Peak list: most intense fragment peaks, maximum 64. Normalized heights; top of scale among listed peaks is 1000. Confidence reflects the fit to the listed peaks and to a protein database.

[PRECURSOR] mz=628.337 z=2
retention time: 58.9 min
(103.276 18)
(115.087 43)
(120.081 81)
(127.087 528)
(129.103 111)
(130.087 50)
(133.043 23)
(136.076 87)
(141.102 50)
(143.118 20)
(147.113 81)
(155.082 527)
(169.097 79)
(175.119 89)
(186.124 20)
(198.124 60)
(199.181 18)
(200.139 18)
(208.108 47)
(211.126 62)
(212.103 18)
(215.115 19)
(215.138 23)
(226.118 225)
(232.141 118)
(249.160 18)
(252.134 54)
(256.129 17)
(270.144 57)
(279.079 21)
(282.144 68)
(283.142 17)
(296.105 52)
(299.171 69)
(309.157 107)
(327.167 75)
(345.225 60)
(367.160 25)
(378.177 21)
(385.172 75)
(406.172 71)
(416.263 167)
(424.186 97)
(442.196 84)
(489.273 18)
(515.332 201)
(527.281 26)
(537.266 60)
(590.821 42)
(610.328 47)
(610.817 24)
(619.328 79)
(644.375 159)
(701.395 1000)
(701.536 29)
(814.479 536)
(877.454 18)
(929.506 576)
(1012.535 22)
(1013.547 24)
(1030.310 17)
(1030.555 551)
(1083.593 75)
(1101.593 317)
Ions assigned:
| m/z | ion |
|---|---|
| 127.087 | a2 |
| 141.102 | int PA-CO |
| 155.082 | b2 |
| 169.097 | int PA |
| 175.119 | y1 |
| 198.124 | a3 |
| 208.108 | b3-H2O |
| 215.115 | y2-NH3 |
| 226.118 | b3 |
| 232.141 | y2 |
| 252.134 | int PAT-H2O |
| 270.144 | int PAT |
| 299.171 | a4 |
| 309.157 | b4-H2O |
| 327.167 | b4 |
| 345.225 | y3 |
| 385.172 | int PATD |
| 416.263 | y4 |
| 424.186 | b5-H2O |
| 442.196 | b5 |
| 515.332 | y5 |
| 537.266 | b6-H2O |
| 590.821 | y12-H2O++ |
| 619.328 | parent-H2O++ |
| 644.375 | y6 |
| 701.395 | y7 |
| 814.479 | y8 |
| 929.506 | y9 |
| 1012.535 | y10-H2O |
| 1013.547 | y10-H2O 13C |
| 1030.555 | y10 |
| 1101.593 | y11 |
Leading candidate: GPATDLGEVALGR, probability 99%
PTMs: none
Calculated monoisotopic mass: 1254.6568 Da
Intensity explained: 83%
Bonds covered: 11 of 12
From protein: DNA-directed RNA polymerase subunit beta (rpoB, Q18CF1)
Residues: 758-770
Protein's organism: Clostridioides difficile
Residues the ladder does not order: G1-P2

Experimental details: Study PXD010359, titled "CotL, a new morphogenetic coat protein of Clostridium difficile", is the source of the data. Taxon: Clostridioides difficile 630. Conditions of this sample: strain: 630; material: spores; extract: total spore proteins, urea 8 M. The proteins had been digested by trypsin. Instrument: Q Exactive HF (fragmentation by HCD).